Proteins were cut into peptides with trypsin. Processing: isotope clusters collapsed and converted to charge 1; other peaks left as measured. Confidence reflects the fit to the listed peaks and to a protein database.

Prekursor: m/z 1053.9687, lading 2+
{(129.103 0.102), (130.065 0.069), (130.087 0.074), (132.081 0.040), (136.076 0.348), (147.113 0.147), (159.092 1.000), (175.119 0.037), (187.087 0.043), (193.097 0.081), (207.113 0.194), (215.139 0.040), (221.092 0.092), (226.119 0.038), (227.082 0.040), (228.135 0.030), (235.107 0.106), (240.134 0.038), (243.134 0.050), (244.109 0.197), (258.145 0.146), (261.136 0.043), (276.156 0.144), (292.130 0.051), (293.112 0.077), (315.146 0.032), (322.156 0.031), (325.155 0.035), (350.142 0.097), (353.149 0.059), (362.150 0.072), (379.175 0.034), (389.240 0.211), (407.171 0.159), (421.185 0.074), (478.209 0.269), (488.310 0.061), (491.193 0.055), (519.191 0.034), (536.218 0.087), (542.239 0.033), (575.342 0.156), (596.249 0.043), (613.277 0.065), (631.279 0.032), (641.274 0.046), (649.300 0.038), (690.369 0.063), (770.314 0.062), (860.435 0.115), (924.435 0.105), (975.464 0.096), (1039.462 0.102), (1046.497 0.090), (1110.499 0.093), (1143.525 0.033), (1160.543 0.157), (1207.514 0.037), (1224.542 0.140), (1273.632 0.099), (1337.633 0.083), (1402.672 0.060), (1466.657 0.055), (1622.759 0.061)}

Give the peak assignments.
| m/z | ion |
|---|---|
| 147.113 | y1 |
| 276.156 | y2 |
| 389.240 | y3 |
| 488.310 | y4 |
| 575.342 | y5 |
| 690.369 | y6 |
| 924.435 | y8 |
| 1039.462 | y9 |
| 1110.499 | y10 |
| 1224.542 | y11 |
| 1337.633 | y12 |
| 1466.657 | y13 |
| 235.107 | b2 |
| 421.185 | b3 |
| 478.209 | b4 |
| 641.274 | b5 |
| 770.314 | b6 |
| 129.103 | y1-H2O |
| 130.087 | y1-NH3 |
| 258.145 | y2-H2O |
| 860.435 | y8-CH4SO |
| 975.464 | y9-CH4SO |
| 1046.497 | y10-CH4SO |
| 1160.543 | y11-CH4SO |
| 1207.514 | y11-NH3 |
| 1273.632 | y12-CH4SO |
| 1402.672 | y13-CH4SO |
| 1622.759 | y15-CH4SO |
| 207.113 | a2 |
| 613.277 | a5 |
| 193.097 | GY-CO internal |
| 215.139 | EL-CO internal |
| 221.092 | GY internal |
| 228.135 | LN internal |
| 243.134 | EL internal |
| 244.109 | WG internal |
| 293.112 | YE internal |
| 407.171 | YWG internal |
| 536.218 | WGYE internal |
| 136.076 | Y immonium |
| 159.092 | W immonium |

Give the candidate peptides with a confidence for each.
AYWGYELNADSM(ox)DSVIEK 99%

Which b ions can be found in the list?
b2, b3, b4, b5 and b6.